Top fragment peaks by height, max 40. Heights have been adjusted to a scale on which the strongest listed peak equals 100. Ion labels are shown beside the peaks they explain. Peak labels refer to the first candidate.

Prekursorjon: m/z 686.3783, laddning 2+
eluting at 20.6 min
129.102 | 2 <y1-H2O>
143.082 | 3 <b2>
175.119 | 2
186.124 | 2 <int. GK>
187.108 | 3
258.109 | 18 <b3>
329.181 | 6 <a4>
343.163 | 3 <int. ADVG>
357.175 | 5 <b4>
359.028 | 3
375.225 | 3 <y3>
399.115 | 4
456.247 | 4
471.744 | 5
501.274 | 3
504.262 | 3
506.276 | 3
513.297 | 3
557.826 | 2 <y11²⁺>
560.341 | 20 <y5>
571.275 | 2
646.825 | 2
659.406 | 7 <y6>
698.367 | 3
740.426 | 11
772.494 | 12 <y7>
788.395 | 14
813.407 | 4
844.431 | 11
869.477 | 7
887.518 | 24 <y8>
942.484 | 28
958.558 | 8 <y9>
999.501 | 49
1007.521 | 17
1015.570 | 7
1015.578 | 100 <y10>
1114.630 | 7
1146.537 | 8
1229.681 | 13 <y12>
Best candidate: AADVGADLVGKVEK, probability 99%
Formula: C59H102N16O21
Calculated mass: 1370.7405 Da
Precursor mass error: +1.1 ppm
Bonds covered: 9 of 13
Neutral mass: 1370.742 Da
Further peaks fit a co-eluting peptide: LLM(ox)GPGPANAYPR, 2+, precursor 686.85. Ions: y1 175.119, y4 506.276, y9 942.484, y10 999.501, y11 1146.537

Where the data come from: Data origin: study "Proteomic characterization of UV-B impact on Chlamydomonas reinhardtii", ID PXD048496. The origin of the sample is Chlamydomonas reinhardtii. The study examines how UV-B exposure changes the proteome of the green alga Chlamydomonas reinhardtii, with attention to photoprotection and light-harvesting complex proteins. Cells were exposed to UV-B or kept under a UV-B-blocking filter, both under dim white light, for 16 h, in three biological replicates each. The sample: material: cells, membrane-enriched pellet; treatment: control (UV-B blocked); time: 16 h; medium: High Salt Medium. Protein cleavage by trypsin. The experiment used Q Exactive HF as its mass spectrometer.